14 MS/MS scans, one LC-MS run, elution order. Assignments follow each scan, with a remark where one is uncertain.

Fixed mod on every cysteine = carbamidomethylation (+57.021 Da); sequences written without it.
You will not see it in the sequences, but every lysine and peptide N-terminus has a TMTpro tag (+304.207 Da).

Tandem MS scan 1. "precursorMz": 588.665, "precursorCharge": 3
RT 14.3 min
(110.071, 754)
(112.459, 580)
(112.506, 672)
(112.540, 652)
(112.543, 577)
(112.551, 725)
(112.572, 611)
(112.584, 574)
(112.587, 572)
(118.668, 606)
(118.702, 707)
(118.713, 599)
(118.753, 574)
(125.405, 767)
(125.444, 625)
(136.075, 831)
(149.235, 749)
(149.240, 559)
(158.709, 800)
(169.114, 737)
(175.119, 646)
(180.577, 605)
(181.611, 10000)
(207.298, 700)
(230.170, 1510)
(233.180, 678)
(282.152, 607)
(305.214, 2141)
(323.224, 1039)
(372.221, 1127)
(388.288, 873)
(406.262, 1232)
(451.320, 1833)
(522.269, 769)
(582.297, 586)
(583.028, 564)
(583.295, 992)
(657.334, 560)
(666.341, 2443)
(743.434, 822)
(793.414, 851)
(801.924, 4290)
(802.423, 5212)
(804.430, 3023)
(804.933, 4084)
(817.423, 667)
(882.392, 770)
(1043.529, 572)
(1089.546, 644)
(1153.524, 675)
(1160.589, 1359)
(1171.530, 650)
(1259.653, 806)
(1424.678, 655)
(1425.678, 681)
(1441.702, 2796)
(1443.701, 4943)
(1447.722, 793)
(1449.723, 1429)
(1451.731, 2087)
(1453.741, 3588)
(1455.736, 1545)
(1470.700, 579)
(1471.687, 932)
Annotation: 305.214: intact tag; 406.262: b1; 451.320: y1; 1043.529: b8; 1089.546: y8; 1160.589: y9; 1259.653: y10
Top hit: TVVAGSSDAAQK with a sodium ion in place of a proton (+21.982 Da); the site is not settled, uncertain

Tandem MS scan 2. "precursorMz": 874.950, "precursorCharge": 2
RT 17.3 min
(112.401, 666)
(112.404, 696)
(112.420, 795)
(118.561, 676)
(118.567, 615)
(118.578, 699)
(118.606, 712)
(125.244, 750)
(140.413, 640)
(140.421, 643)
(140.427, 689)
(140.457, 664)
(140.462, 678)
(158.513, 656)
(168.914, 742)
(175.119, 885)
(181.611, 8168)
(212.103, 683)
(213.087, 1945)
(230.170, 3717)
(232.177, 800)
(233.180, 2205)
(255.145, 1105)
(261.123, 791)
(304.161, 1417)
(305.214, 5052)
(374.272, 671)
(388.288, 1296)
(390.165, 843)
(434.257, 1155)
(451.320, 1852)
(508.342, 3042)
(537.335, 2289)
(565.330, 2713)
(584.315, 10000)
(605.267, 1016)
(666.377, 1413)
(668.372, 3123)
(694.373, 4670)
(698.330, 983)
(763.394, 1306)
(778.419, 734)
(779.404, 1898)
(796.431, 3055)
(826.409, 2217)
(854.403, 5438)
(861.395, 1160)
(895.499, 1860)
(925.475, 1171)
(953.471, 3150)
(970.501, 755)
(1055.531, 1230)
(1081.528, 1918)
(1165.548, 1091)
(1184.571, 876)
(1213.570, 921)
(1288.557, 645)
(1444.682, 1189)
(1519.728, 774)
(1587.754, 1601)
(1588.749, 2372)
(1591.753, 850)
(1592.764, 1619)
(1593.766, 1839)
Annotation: 305.214: intact tag; 374.272: a1; 451.320: y1; 508.342: y2; 537.335: a2; 565.330: b2; 666.377: a3; 668.372: y3; 694.373: b3; 778.419: y4-18; 779.404: y4-17; 796.431: y4; 826.409: a4; 854.403: b4; 895.499: y5; 925.475: a5; 953.471: b5; 1055.531: y6; 1081.528: b6; 1184.571: y7
Top hit: PYECVQCGK, secure

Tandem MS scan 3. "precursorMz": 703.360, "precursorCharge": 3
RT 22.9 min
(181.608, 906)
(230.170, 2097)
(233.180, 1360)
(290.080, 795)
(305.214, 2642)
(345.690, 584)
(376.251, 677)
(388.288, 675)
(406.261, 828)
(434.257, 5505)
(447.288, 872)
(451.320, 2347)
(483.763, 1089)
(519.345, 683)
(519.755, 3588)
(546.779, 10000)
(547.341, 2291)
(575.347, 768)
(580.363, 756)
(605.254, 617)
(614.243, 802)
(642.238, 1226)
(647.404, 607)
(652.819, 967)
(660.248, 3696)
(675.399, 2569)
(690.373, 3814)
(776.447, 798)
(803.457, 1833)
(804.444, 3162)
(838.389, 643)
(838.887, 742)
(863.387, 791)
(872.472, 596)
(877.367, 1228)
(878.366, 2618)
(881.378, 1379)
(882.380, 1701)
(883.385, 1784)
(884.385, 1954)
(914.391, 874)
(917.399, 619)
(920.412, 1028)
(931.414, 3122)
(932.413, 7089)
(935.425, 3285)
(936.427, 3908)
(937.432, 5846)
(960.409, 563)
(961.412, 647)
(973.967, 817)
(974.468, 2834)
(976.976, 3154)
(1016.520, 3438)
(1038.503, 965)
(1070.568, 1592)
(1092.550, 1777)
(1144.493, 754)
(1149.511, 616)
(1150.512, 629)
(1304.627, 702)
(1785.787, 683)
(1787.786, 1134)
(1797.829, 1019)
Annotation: 305.214: intact tag; 406.261: a1; 434.257: b1; 451.320: y1; 519.345: a2; 547.341: b2; 580.363: y2; 647.404: a3; 652.819: y8^2+; 675.399: b3; 776.447: a4; 804.444: b4; 872.472: y4; 1038.503: b6; 1070.568: y6; 1304.627: y8
Top hit: EIQEPDPTYEEK, carrying a sodium ion in place of a proton (+21.982 Da) at an undetermined site, probable

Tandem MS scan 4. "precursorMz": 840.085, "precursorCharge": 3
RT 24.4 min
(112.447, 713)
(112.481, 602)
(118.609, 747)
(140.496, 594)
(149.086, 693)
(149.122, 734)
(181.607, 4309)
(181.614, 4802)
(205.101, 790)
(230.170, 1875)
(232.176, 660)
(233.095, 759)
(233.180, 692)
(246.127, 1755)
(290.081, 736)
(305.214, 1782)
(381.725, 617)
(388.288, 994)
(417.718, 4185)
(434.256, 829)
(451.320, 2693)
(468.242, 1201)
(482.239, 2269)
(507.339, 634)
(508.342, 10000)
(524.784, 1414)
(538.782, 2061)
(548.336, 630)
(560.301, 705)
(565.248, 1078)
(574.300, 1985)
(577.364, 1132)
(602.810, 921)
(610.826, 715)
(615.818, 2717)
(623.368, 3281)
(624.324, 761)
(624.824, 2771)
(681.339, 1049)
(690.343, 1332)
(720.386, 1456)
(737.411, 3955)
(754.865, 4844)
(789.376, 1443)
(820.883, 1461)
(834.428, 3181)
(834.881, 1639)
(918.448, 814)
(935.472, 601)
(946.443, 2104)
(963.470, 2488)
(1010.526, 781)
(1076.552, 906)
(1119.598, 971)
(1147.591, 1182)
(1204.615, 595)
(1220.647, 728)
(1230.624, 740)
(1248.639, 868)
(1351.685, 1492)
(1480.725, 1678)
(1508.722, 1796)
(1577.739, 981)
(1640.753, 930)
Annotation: 205.101: int(TM-28); 233.095: int(TM); 290.081: int(EC); 305.214: intact tag; 417.718: b4^2+; 434.256: b1; 451.320: y1; 482.239: b5^2+; 508.342: y2; 538.782: b6^2+; 574.300: b7^2+; 615.818: b8-18^2+; 623.368: y3; 624.824: b8^2+; 681.339: b9-18^2+; 690.343: b9^2+; 720.386: y4-17; 737.411: y4; 754.865: b10^2+; 834.428: b4; 834.881: b11^2+; 935.472: a5; 946.443: b5-17; 963.470: b5; 1010.526: y6; 1076.552: b6; 1119.598: a7; 1147.591: b7; 1220.647: a8; 1230.624: b8-18; 1248.639: b8; 1480.725: a10; 1508.722: b10
Top hit: EREDEIATMECINN(+0.98)GK, secure

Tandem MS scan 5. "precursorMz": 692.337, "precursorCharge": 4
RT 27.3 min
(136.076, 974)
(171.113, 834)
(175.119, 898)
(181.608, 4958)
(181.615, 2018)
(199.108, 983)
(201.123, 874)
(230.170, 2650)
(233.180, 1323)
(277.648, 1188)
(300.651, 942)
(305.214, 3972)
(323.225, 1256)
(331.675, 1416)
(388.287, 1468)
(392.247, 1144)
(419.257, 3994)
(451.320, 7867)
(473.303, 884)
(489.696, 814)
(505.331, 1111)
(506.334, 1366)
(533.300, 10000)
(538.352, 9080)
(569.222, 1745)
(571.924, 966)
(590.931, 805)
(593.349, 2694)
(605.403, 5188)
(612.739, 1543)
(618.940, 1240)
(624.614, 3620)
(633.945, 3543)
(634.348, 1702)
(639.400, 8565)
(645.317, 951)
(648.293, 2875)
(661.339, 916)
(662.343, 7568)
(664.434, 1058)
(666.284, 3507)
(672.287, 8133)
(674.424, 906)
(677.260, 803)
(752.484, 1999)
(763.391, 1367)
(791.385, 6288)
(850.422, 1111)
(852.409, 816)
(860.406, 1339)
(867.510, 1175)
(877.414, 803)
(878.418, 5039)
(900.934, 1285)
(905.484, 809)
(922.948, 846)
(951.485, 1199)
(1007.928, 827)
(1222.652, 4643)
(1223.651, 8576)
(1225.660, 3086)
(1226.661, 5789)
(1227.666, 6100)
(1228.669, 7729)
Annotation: 305.214: intact tag; 419.257: b1; 451.320: y1; 533.300: b2; 538.352: y2; 634.348: a3; 639.400: y3; 645.317: b3-17; 662.343: b3; 752.484: y4; 763.391: a4; 791.385: b4; 850.422: a5; 860.406: b5-18; 867.510: y5; 878.418: b5
Top hit: NNEESPTATVAEQGEDITSK with a calcium ion in place of two protons (+37.947 Da); the site is not settled, probable

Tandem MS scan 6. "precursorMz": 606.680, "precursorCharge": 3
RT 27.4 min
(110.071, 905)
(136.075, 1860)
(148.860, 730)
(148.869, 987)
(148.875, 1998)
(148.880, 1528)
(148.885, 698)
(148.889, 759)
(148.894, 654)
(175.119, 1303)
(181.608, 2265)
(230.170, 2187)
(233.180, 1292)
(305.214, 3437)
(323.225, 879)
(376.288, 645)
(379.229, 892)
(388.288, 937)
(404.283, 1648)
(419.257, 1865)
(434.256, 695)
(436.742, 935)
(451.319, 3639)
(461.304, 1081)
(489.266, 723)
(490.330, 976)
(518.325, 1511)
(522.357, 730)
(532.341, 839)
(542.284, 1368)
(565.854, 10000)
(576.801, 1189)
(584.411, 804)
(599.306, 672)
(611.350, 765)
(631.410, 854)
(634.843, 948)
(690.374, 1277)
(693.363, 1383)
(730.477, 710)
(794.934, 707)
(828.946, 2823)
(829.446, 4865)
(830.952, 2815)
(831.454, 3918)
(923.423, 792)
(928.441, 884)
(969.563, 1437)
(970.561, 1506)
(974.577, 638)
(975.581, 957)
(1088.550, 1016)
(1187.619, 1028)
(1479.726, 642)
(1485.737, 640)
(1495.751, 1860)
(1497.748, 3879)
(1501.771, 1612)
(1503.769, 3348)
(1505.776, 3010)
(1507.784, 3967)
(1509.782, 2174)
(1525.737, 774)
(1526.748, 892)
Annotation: 305.214: intact tag; 419.257: b1; 436.742: y5^2+; 451.319: y1; 490.330: a2; 518.325: b2; 522.357: y2; 631.410: b3; 730.477: b4; 1088.550: y7; 1187.619: y8
Top hit: NVLVSEDNVAK, carrying a sodium ion in place of a proton (+21.982 Da) at an undetermined site, uncertain

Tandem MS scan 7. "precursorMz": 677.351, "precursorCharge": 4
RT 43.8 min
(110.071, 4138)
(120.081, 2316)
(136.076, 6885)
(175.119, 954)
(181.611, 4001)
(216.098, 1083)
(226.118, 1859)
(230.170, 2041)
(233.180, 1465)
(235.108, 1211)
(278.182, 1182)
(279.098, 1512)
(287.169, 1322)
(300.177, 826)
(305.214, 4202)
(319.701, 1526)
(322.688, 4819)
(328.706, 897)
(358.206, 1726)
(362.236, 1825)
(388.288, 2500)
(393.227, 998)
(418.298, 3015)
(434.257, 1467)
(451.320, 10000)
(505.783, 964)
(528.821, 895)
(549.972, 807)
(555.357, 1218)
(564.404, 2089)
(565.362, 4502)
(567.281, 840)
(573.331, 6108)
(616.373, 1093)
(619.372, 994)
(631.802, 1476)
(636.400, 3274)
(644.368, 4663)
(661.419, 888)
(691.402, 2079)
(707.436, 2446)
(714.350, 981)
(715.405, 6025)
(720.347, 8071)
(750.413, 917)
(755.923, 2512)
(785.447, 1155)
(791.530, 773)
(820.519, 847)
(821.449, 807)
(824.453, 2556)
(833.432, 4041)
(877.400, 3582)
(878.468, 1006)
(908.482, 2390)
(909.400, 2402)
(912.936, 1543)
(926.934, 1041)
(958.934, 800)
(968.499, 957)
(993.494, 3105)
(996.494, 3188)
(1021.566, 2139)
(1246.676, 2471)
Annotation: 120.081: F immonium; 136.076: Y immonium; 305.214: intact tag; 362.236: b1; 451.320: y1; 565.362: y2; 573.331: b3; 616.373: a4; 619.372: y3-17; 636.400: y3; 644.368: b4; 707.436: y4; 715.405: b5; 820.519: y5; 878.468: b6; 993.494: b7; 996.494: y16^2+
Top hit: GPNAAYDFSQ(+0.98)AATTGELAANK, probable / GPNAAYDFSQAATTGELAANK selected as M+1, outside chance
A deamidated peptide is hard to tell from a heavier isotope of the unmodified one.

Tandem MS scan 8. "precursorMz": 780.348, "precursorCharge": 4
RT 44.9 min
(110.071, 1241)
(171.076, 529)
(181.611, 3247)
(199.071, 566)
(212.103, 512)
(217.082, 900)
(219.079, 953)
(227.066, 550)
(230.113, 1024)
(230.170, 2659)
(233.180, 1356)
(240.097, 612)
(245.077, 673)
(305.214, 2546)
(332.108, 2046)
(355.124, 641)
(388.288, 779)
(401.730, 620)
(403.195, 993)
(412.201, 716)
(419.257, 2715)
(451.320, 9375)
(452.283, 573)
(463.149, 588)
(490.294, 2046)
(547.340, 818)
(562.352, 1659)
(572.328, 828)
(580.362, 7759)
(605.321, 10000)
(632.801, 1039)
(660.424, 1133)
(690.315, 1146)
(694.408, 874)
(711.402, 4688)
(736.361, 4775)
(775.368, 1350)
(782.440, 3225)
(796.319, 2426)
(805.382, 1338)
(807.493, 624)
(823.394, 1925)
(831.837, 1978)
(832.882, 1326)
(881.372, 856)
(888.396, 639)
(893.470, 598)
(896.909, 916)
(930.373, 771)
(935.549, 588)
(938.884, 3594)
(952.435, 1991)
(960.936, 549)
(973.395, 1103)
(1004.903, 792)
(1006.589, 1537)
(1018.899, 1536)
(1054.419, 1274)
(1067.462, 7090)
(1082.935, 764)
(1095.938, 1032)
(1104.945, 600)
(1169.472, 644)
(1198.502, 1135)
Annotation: -
Top hit: none found

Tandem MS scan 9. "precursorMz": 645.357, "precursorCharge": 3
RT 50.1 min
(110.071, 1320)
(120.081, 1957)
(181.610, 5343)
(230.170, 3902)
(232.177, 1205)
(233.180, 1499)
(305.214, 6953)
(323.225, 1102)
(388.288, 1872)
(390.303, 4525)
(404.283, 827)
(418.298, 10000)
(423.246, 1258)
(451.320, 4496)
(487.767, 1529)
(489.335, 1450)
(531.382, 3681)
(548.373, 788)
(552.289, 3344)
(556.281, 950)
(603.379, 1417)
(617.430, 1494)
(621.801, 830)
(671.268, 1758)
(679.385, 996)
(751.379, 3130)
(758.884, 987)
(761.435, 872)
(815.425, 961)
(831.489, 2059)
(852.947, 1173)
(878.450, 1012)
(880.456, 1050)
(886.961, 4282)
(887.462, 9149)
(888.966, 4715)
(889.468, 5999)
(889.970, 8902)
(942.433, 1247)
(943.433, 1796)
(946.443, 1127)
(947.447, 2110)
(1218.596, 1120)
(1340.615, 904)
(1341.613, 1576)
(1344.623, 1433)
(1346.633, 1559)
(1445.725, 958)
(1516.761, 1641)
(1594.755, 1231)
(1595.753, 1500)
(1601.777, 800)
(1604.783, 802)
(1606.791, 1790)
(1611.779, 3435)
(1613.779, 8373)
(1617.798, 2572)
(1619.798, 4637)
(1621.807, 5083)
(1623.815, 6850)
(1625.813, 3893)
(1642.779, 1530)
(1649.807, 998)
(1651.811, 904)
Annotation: 305.214: intact tag; 390.303: a1; 418.298: b1; 451.320: y1; 487.767: y5^2+; 489.335: b2; 552.289: y6^2+; 603.379: b3; 758.884: y10^2+; 831.489: b5; 1218.596: y7; 1445.725: y9; 1516.761: y10
Top hit: LANIDEEMLQK + a sodium ion in place of a proton (+21.982 Da) (site open), probable

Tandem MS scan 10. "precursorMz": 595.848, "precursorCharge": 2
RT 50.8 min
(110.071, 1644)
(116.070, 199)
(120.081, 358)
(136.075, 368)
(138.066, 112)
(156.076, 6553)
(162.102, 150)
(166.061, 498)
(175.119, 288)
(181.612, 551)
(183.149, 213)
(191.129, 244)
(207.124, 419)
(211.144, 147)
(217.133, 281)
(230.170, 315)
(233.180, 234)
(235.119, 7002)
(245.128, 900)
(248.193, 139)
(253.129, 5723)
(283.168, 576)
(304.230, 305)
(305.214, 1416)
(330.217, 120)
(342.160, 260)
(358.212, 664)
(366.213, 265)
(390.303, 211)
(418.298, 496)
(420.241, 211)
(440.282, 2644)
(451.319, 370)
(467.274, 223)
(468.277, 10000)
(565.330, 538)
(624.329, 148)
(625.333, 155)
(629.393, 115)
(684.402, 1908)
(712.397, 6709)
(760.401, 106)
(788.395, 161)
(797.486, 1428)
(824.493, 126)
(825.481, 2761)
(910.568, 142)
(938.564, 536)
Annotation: 110.071: H immonium; 120.081: F immonium; 136.075: Y immonium; 138.066: y1-18; 156.076: y1; 183.149: int(LP-28); 211.144: int(LP); 217.133: int(PF-28); 235.119: y2-18; 245.128: int(PF); 253.129: y2; 305.214: intact tag; 358.212: int(PFI); 366.213: y3; 440.282: a1; 468.277: b1; 565.330: b2; 684.402: a3; 712.397: b3; 797.486: a4; 825.481: b4; 910.568: a5; 938.564: b5
Top hit: YPFILPH, secure

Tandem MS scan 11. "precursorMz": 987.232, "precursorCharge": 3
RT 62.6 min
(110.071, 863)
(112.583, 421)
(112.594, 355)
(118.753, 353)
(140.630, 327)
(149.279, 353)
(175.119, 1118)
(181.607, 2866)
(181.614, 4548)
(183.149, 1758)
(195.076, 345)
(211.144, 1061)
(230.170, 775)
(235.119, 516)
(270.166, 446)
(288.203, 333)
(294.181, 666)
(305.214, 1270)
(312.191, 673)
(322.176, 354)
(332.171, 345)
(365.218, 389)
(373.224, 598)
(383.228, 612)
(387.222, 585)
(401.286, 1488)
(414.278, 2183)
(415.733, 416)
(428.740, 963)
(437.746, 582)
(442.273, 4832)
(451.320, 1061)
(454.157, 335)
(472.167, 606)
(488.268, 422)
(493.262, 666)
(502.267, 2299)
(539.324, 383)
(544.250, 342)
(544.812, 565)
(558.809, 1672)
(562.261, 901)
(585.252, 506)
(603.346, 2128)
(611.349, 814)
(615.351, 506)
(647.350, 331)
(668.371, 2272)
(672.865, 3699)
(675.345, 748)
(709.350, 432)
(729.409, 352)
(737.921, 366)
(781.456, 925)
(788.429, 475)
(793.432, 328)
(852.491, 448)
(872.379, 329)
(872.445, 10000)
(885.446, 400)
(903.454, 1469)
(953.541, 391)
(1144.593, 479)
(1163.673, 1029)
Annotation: 110.071: H immonium; 270.166: b2^2+; 294.181: int(PIT-18); 305.214: intact tag; 312.191: int(PIT); 332.171: int(PPH); 383.228: int(PITA); 387.222: b4^2+; 414.278: a1; 428.740: b5-18^2+; 437.746: b5^2+; 442.273: b1; 451.320: y1; 493.262: b6-18^2+; 502.267: b6^2+; 539.324: b2; 558.809: b7^2+; 562.261: int(PPHTE); 611.349: y2; 615.351: b8^2+; 668.371: y3; 672.865: b9^2+; 675.345: int(PPHTEL); 729.409: b10^2+; 781.456: y4; 793.432: b11^2+; 852.491: y5; 953.541: y6; 1163.673: y8
Top hit: HPPHTELLDLQPLPITALGCK selected as M+1, secure

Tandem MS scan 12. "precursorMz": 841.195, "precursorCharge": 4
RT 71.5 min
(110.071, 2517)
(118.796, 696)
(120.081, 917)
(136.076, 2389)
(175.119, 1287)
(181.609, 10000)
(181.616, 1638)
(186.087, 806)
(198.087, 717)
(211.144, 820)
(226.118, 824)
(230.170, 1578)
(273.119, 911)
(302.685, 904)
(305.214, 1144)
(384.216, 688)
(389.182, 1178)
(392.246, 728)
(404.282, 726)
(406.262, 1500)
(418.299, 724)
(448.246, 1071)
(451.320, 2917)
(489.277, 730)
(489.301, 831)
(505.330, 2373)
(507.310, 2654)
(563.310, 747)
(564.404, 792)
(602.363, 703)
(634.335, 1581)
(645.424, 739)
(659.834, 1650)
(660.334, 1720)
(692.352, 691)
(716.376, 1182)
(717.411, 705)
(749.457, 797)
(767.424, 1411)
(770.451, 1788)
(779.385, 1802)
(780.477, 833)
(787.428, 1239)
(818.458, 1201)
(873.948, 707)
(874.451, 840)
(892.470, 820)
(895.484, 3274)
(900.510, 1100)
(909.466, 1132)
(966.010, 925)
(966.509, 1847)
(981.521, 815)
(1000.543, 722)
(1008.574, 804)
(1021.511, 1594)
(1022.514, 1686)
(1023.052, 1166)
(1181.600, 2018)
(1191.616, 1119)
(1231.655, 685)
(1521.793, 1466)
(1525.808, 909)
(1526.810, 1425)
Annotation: 110.071: H immonium; 136.076: Y immonium; 186.087: int(AGG); 305.214: intact tag; 392.246: b1; 451.320: y1; 505.330: b2; 564.404: y2; 659.834: b9^2+; 660.334: b9^2+ isotope; 716.376: b10^2+; 717.411: b4; 780.477: y4; 818.458: b5; 873.948: y13^2+; 874.451: y13^2+ isotope; 909.466: y14^2+; 966.010: y15^2+; 966.509: y15^2+ isotope; 981.521: b6; 1181.600: b8; 1526.810: b11-18
Top hit: SIPDTYAEHLIAGGLMTQEEVSEIK + a sodium ion in place of a proton (+21.982 Da) (site open), probable

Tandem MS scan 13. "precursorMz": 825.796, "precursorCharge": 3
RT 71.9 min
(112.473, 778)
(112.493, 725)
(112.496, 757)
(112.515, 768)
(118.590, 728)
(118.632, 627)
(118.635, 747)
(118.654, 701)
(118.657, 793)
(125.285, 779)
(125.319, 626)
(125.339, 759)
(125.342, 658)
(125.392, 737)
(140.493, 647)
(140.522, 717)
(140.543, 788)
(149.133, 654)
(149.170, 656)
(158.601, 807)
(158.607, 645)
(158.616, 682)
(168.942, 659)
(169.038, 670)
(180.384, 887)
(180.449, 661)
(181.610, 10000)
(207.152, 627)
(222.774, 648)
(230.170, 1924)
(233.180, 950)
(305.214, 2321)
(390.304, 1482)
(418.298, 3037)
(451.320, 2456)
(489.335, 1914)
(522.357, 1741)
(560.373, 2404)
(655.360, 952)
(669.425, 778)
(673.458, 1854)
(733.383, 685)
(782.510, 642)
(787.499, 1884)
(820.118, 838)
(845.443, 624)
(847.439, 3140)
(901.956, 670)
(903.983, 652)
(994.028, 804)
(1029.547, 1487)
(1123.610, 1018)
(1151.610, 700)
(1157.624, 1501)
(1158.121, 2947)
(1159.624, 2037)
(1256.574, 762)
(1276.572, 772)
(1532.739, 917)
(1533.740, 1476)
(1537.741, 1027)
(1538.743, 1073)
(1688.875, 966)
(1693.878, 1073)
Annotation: 305.214: intact tag; 390.304: a1; 418.298: b1; 451.320: y1; 489.335: b2; 522.357: y2; 560.373: b3; 669.425: y3; 673.458: b4; 782.510: y4; 787.499: b5; 820.118: precursor-17^3+; 901.956: y14^2+; 994.028: y16^2+; 1029.547: y17^2+; 1688.875: y13; 1693.878: b14
Top hit: LAALNPESNTAGLDIFAK plus a sodium ion in place of a proton (+21.982 Da), site not determined, probable

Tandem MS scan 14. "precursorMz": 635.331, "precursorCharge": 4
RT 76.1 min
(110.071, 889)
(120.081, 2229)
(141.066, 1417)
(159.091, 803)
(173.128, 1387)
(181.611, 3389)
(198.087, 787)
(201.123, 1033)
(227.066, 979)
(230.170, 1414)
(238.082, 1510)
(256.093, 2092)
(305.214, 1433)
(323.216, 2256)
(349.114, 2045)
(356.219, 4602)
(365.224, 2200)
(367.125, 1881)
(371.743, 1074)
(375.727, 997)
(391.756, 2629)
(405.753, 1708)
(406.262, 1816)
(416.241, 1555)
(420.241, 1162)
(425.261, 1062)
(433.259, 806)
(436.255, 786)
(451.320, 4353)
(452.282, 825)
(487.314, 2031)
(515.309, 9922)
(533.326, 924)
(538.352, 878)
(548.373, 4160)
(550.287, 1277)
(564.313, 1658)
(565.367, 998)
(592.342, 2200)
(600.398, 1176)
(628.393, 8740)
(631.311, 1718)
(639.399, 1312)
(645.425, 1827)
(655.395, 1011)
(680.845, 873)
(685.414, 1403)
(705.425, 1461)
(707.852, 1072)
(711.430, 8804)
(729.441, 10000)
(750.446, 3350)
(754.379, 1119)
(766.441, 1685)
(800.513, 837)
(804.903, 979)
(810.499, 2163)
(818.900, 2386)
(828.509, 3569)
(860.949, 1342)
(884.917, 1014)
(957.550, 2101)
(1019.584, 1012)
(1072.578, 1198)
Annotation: 120.081: F immonium; 159.091: W immonium; 305.214: intact tag; 323.216: y3^2+; 371.743: y4^2+; 406.262: b1; 451.320: y1; 548.373: y2; 592.342: b2; 628.393: y3-17; 645.425: y3; 705.425: b3; 707.852: y9^2+
Top hit: TWLTNGFDVFECPPPK, carrying a sodium ion in place of a proton (+21.982 Da) at an undetermined site, probable

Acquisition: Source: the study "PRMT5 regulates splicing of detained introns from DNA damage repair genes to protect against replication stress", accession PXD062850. Sample organism: Homo sapiens. The study asks why Merkel cell carcinoma cells are sensitive to PRMT5 inhibition. Cells were treated with a PRMT5 inhibitor for 4, 8 or 12 days and profiled by multiplexed TMT proteomics, alongside CRISPR screening and transcriptome analysis of detained intron splicing. Experimental condition: material: Merkel cell carcinoma cells. The peptides result from digestion with trypsin. Instrument used: Orbitrap Eclipse. Fragmentation used: HCD.